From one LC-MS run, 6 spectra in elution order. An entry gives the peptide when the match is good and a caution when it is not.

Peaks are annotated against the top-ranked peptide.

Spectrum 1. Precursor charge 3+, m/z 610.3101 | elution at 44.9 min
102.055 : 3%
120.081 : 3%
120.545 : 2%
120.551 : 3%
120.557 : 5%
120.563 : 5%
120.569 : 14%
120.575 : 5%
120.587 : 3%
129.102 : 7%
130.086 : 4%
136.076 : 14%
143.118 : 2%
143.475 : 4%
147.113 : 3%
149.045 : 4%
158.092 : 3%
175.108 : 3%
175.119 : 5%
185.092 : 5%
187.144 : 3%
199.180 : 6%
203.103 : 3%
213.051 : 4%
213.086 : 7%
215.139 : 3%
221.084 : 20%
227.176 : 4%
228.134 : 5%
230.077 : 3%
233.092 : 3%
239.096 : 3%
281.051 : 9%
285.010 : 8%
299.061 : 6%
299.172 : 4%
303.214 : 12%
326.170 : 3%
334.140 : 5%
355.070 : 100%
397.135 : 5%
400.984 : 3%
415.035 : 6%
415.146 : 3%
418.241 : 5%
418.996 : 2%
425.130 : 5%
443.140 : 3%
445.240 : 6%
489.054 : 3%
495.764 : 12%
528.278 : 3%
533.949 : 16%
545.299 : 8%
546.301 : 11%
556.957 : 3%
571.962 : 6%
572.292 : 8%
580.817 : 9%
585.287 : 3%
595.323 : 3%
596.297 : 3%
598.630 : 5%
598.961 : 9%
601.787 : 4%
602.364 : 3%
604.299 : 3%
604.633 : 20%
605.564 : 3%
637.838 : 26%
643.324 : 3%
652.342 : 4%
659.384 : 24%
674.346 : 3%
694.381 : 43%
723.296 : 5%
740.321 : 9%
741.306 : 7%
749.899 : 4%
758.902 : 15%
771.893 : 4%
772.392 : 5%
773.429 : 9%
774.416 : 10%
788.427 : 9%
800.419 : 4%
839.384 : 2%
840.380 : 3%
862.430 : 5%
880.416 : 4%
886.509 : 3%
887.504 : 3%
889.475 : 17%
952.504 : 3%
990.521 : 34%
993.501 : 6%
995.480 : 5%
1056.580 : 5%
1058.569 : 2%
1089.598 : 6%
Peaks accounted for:
| m/z | ion |
|---|---|
| 147.113 | y1 |
| 303.214 | y2 |
| 418.241 | y3 |
| 546.301 | y4 |
| 659.384 | y5 |
| 788.427 | y6 |
| 889.475 | y7 |
| 445.240 | y7^2 |
| 990.521 | y8 |
| 495.764 | y8^2 |
| 1089.598 | y9 |
| 545.299 | y9^2 |
| 580.817 | y10^2 |
| 637.838 | y11^2 |
| 694.381 | y12^2 |
| 758.902 | y13^2 |
| 800.419 | y14^2 |
| 533.949 | y14^3 |
| 571.962 | y15^3 |
| 230.077 | b2 |
| 740.321 | b7 |
| 839.384 | b8 |
| 129.102 | y1-H2O |
| 130.086 | y1-NH3 |
| 749.899 | y13-H2O^2 |
| 213.051 | b2-NH3 |
| 425.130 | b4-NH3 |
| 723.296 | b7-NH3 |
| 604.299 | p-H2O^3 |
| 604.633 | p-NH3^3 |
| 175.108 | int(TT-CO) |
| 185.092 | int(T[Dehydrated]E-CO) |
| 203.103 | int(TT) |
| 213.086 | int(T[Dehydrated]E) |
| 228.134 | int(LN) |
| 299.172 | int(LNA) |
| 326.170 | int(T[Dehydrated]EL) |
| 102.055 | immonium E |
| 572.292 | y15^3+i |
Best match: DNT[Dehydrated]ELNAVTTELQDRK, more likely than not; DNTE[Dehydrated]LNAVTTELQDRK, less likely
The peaks do not settle the modification site.

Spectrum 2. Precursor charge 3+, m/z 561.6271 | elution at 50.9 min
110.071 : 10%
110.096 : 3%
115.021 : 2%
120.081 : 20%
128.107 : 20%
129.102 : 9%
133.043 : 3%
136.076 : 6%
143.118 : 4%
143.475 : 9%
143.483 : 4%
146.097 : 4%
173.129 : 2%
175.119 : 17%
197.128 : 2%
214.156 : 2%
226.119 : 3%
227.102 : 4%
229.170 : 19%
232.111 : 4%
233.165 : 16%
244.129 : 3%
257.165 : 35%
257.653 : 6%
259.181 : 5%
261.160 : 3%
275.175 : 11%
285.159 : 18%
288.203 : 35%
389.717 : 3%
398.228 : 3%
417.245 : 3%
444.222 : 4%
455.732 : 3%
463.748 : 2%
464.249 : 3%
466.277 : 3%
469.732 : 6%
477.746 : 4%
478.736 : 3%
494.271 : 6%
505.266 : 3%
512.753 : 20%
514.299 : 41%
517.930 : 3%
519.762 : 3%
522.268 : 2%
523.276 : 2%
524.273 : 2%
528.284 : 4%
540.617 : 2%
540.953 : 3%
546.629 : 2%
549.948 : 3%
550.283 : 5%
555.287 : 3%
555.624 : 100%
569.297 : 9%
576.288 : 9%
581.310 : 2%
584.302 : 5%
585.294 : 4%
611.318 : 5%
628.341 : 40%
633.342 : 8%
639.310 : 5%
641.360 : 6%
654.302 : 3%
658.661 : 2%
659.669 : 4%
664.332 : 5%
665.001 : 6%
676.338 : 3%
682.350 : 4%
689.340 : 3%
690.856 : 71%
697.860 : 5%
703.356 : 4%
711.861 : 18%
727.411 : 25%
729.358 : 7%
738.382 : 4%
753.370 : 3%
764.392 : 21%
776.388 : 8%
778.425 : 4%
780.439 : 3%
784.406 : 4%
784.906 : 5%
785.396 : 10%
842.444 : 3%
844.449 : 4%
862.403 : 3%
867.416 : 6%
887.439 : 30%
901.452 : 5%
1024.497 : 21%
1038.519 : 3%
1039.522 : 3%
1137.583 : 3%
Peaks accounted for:
| m/z | ion |
|---|---|
| 175.119 | y1 |
| 288.203 | y2 |
| 417.245 | y3 |
| 514.299 | y4 |
| 257.653 | y4^2 |
| 628.341 | y5 |
| 727.411 | y6 |
| 887.439 | y7 |
| 444.222 | y7^2 |
| 1024.497 | y8 |
| 512.753 | y8^2 |
| 1137.583 | y9 |
| 569.297 | y9^2 |
| 633.342 | y10^2 |
| 690.856 | y11^2 |
| 764.392 | y12^2 |
| 478.736 | b7^2 |
| 585.294 | b9^2 |
| 611.318 | y5-NH3 |
| 682.350 | y11-NH3^2 |
| 285.159 | b2-H2O |
| 528.284 | b4-H2O |
| 641.360 | b5-H2O |
| 778.425 | b6-H2O |
| 389.717 | b6-H2O^2 |
| 469.732 | b7-H2O^2 |
| 519.762 | b8-NH3^2 |
| 576.288 | b9-H2O^2 |
| 689.340 | b11-H2O^2 |
| 128.107 | a1 |
| 275.175 | a2 |
| 555.624 | p-H2O^3 |
| 227.102 | int(PE) |
| 244.129 | int(DK) |
| 494.271 | int(DKIH) |
| 110.071 | immonium H |
| 120.081 | immonium F |
| 133.043 | immonium C(cam) |
Best match: [Acetyl]-LFDKIHC[Carbamidomethyl]VNPEIR, highly likely
Chemical formula: C75H119N21O21S

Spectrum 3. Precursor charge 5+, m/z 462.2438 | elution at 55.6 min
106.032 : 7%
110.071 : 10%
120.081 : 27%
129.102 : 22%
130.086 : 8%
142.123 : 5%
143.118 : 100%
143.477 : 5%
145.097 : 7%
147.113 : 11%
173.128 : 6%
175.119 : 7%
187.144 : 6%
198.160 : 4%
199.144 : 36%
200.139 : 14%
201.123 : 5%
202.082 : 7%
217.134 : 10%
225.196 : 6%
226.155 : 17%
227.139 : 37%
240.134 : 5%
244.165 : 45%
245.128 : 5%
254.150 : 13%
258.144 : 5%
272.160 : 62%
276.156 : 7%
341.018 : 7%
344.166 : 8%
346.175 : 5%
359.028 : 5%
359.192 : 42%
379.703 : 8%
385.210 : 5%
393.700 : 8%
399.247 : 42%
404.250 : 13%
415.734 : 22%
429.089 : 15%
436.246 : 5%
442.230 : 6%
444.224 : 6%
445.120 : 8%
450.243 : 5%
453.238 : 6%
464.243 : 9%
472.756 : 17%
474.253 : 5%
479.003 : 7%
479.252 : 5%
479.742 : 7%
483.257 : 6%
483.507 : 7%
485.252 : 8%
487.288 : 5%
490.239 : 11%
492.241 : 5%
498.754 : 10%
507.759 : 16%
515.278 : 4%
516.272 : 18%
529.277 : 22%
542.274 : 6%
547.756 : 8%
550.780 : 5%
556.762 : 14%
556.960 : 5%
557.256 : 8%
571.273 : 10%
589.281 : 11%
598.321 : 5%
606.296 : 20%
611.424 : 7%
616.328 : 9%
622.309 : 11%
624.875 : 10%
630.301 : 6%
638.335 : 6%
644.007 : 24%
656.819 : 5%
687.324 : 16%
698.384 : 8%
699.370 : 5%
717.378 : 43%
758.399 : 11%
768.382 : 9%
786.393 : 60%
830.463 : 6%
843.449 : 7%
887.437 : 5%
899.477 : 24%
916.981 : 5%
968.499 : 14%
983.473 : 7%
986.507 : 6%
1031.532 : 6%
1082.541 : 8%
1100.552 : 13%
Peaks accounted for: no ion series assigned
Best match: not identified

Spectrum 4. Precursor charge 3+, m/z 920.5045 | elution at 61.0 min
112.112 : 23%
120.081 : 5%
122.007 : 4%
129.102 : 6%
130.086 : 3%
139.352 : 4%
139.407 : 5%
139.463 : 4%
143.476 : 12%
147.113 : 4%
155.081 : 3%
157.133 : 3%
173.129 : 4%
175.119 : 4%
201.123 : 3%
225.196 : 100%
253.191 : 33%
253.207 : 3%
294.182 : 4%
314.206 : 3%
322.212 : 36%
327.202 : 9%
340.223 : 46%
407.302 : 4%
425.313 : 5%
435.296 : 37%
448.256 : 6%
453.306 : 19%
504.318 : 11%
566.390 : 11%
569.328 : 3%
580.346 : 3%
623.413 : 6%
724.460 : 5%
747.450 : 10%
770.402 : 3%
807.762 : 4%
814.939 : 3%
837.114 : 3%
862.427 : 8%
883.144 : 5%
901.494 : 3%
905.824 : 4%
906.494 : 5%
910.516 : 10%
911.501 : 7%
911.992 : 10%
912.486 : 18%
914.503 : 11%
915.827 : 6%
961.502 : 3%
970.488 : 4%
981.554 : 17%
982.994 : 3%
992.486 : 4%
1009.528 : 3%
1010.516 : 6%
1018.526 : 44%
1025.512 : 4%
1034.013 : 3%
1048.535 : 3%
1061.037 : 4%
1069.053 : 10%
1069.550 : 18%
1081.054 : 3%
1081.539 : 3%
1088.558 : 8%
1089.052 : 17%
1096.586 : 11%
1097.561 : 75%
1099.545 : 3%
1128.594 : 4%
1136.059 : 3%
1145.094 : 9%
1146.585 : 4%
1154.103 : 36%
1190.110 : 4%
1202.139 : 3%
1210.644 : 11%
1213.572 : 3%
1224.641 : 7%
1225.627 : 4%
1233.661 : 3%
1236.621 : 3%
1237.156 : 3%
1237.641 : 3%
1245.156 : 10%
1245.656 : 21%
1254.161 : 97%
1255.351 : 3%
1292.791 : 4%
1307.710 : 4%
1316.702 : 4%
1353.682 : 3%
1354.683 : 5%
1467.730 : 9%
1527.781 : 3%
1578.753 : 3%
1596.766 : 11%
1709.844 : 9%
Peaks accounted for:
| m/z | ion |
|---|---|
| 147.113 | y1 |
| 294.182 | y2 |
| 504.318 | y4 |
| 747.450 | y6 |
| 910.516 | y7 |
| 981.554 | y8 |
| 1096.586 | y9 |
| 1224.641 | y10 |
| 1353.682 | y11 |
| 1467.730 | y12 |
| 1596.766 | y13 |
| 1709.844 | y14 |
| 1018.526 | y17^2 |
| 1069.053 | y18^2 |
| 1097.561 | y19^2 |
| 1154.103 | y20^2 |
| 1210.644 | y21^2 |
| 1254.161 | y22^2 |
| 253.191 | b2 |
| 340.223 | b3 |
| 453.306 | b4 |
| 566.390 | b5 |
| 623.413 | b6 |
| 724.460 | b7 |
| 1292.791 | b12 |
| 1128.594 | b20^2 |
| 1233.661 | b22^2 |
| 129.102 | y1-H2O |
| 130.086 | y1-NH3 |
| 1578.753 | y13-H2O |
| 1009.528 | y17-H2O^2 |
| 1088.558 | y19-H2O^2 |
| 1089.052 | y19-NH3^2 |
| 1145.094 | y20-H2O^2 |
| 1202.139 | y21-NH3^2 |
| 1245.156 | y22-H2O^2 |
| 1245.656 | y22-NH3^2 |
| 322.212 | b3-H2O |
| 435.296 | b4-H2O |
| 112.112 | a1 |
| 225.196 | a2 |
| 425.313 | a4 |
| 914.503 | p-H2O^3 |
| 173.129 | int(IS-CO) |
| 201.123 | int(IS) |
| 314.206 | int(ISI) |
| 327.202 | int(PTK) |
| 569.328 | int(PTKLE) |
| 120.081 | immonium F |
| 1069.550 | y18^2+i |
| 1354.683 | y11+i |
Best match: [Delta:H(2)C(2)]-IISILGTPTKLENEQDAYSRPLFK, highly likely

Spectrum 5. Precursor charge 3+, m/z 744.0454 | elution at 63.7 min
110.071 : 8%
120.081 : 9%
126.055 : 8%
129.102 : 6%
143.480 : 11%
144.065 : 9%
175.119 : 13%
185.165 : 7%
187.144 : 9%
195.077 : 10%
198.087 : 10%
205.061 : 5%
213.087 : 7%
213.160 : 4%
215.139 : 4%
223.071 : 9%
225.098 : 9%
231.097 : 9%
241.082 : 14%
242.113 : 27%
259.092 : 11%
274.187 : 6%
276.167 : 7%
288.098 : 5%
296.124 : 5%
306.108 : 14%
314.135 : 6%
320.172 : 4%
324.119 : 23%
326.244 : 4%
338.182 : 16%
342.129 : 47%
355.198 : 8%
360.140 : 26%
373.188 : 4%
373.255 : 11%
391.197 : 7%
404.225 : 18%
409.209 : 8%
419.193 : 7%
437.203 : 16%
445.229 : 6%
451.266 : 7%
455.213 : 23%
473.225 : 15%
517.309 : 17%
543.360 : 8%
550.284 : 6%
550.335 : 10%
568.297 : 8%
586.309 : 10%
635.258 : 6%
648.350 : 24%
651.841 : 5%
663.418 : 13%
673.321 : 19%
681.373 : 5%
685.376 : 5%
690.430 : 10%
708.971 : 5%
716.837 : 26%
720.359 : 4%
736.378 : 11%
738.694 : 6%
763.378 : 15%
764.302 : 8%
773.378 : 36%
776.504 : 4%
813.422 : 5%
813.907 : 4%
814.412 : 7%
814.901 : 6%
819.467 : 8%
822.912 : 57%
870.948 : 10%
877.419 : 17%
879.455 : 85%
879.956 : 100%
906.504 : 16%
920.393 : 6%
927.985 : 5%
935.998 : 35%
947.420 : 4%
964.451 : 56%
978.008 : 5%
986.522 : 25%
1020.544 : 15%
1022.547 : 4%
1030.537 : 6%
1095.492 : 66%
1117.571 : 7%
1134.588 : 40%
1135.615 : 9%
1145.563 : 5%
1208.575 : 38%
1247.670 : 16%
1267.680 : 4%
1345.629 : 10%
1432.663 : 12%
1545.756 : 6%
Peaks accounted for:
| m/z | ion |
|---|---|
| 175.119 | y1 |
| 276.167 | y2 |
| 404.225 | y3 |
| 517.309 | y4 |
| 648.350 | y5 |
| 763.378 | y6 |
| 877.419 | y7 |
| 964.451 | y8 |
| 1095.492 | y9 |
| 1208.575 | y10 |
| 1345.629 | y11 |
| 673.321 | y11^2 |
| 1432.663 | y12 |
| 716.837 | y12^2 |
| 1545.756 | y13 |
| 773.378 | y13^2 |
| 822.912 | y14^2 |
| 879.455 | y15^2 |
| 935.998 | y16^2 |
| 986.522 | y17^2 |
| 259.092 | b2 |
| 360.140 | b3 |
| 473.225 | b4 |
| 586.309 | b5 |
| 685.376 | b6 |
| 1022.547 | b9 |
| 373.188 | y6-H2O^2 |
| 947.420 | y8-NH3 |
| 813.907 | y14-H2O^2 |
| 870.948 | y15-NH3^2 |
| 978.008 | y17-NH3^2 |
| 241.082 | b2-H2O |
| 342.129 | b3-H2O |
| 455.213 | b4-H2O |
| 568.297 | b5-H2O |
| 144.065 | a1 |
| 231.097 | a2 |
| 445.229 | a4 |
| 185.165 | int(LV-CO) |
| 187.144 | int(TI-CO) |
| 213.160 | int(LV) |
| 215.139 | int(TI) |
| 225.098 | int(SH) |
| 320.172 | int(LSH-H2O) |
| 326.244 | int(ILV) |
| 338.182 | int(LSH) |
| 451.266 | int(LSHL) |
| 110.071 | immonium H |
| 814.412 | y14-H2O^2+i |
| 879.956 | y15^2+i |
Best match: [Acetyl]-ESTILVLSHLMSNDMIQTR, more likely than not

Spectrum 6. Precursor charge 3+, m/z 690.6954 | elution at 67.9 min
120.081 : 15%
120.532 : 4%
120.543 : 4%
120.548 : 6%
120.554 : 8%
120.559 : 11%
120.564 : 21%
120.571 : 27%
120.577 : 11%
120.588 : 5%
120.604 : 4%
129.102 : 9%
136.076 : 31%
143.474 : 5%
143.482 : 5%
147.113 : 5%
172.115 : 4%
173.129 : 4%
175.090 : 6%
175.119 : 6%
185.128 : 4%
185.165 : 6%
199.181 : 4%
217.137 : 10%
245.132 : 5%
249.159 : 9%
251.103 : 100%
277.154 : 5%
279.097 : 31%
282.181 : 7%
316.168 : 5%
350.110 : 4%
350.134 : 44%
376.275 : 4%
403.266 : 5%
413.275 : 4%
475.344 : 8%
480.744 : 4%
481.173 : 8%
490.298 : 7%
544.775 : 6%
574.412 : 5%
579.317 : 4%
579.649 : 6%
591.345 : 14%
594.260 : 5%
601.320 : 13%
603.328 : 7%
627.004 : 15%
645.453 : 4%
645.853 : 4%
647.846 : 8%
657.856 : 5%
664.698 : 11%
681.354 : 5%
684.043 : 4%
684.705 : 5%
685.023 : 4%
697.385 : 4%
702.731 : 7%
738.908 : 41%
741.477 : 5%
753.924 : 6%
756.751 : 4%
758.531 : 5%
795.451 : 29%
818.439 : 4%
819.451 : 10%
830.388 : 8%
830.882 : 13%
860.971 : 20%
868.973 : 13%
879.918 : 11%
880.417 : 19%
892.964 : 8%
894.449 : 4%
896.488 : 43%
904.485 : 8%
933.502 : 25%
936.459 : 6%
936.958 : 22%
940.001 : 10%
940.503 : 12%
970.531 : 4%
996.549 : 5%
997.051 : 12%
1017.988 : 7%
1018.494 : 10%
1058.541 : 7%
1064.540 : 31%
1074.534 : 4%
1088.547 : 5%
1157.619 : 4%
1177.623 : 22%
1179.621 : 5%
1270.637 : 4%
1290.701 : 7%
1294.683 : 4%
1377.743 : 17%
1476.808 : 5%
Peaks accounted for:
| m/z | ion |
|---|---|
| 147.113 | y1 |
| 403.266 | y3 |
| 490.298 | y4 |
| 591.345 | y5 |
| 819.451 | y7 |
| 933.502 | y8 |
| 1064.540 | y9 |
| 1177.623 | y10 |
| 1290.701 | y11 |
| 645.853 | y11^2 |
| 1377.743 | y12 |
| 1476.808 | y13 |
| 738.908 | y13^2 |
| 795.451 | y14^2 |
| 860.971 | y15^2 |
| 896.488 | y16^2 |
| 279.097 | b2 |
| 350.134 | b3 |
| 481.173 | b4 |
| 594.260 | b5 |
| 129.102 | y1-H2O |
| 251.103 | a2 |
| 217.137 | int(MI-CO) |
| 245.132 | int(MI) |
| 316.168 | int(AMI) |
| 413.275 | int(IVSL) |
| 136.076 | immonium Y |
Best match: DYAMIVSLLMNEVTSAK[Carbamidomethyl]K, more likely than not

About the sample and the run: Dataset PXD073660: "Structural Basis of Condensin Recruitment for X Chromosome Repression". The sample was obtained from Caenorhabditis elegans. Recombinant proteins cross-linked with 0.5 mM BS3, cross-linked bands excised from SDS-PAGE, in-gel trypsin digest; Vanquish Neo with 50 cm µPAC Neo column, 60 min gradient; Orbitrap Ascend DDA, stepped HCD. Digestion: trypsin. What were the spectra measured on? Orbitrap Ascend.